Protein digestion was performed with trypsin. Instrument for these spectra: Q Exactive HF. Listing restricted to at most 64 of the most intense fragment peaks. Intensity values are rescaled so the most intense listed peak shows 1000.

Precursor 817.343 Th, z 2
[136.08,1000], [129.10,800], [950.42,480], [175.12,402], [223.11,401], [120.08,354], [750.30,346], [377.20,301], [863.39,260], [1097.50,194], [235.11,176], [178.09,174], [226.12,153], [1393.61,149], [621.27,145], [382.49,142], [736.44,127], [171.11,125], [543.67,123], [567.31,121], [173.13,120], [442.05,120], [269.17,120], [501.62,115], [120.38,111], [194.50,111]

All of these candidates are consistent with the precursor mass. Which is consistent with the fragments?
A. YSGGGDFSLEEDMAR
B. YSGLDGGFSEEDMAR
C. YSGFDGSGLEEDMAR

YSGGGDFSLEEDMAR, candidate A. Matched b and y ion counts: 7 for A, 4 for B and 5 for C.

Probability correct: 99%
Matched peaks:
Imm-F 120.08
Imm-Y 136.08
y1 175.12
a2 223.11
internal FS 235.11
y3 377.20
y5 621.27
y6 750.30
y7 863.39
y8 950.42
y9 1097.50